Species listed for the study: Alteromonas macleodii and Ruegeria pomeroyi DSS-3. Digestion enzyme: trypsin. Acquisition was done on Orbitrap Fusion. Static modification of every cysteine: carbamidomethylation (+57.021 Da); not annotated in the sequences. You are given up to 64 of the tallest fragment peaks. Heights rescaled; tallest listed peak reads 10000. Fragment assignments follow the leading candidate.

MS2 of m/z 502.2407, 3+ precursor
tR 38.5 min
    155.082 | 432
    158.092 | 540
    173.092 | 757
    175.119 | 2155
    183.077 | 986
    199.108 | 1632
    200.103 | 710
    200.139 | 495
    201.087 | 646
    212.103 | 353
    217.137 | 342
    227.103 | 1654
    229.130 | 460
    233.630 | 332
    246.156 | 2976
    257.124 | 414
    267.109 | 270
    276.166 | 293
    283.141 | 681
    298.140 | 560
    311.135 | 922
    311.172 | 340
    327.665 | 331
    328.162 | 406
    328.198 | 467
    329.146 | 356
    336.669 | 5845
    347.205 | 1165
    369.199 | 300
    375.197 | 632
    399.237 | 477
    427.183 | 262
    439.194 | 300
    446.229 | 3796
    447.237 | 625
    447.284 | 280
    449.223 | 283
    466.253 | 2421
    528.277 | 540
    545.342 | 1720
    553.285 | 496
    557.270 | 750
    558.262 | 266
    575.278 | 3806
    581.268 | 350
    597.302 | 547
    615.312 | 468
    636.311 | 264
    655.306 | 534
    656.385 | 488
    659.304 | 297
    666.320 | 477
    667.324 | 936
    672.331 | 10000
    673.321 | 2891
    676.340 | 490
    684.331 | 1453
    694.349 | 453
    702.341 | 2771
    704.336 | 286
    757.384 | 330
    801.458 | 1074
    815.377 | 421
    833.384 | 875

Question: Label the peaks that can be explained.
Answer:
175.119 y1 +R
246.156 y2 +A
375.197 y3 +E
575.278 y5 +EA
672.331 y6 +P
336.669 y6(2+)
200.139 b2 +KA
328.198 b3 +Q
399.237 b4 +A
528.277 b5 +E
615.312 b6 +S
702.341 b7 +S
833.384 b8 +M
158.092 y1-NH3
229.130 y2-NH3
557.270 y5-H2O
655.306 y6-NH3
327.665 y6-H2O(2+)
311.172 b3-NH3
597.302 b6-H2O
684.331 b7-H2O
815.377 b8-H2O
173.092 internal AE-CO
183.077 internal AE-H2O
199.108 internal PE-CO
200.103 internal AQ
201.087 internal AE
227.103 internal PE
298.140 internal PEA
311.135 internal QAE-H2O
329.146 internal QAE
427.183 internal PEAE

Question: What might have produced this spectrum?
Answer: KAQAESSMPEAEAR
Certainty: 99%
Probably mixed in: NLHESLM[+15.9949]NSPGHR [z=3] - y3 369.199, y4 466.253, y5 553.285, b5 581.268, y6 667.324, b6 694.349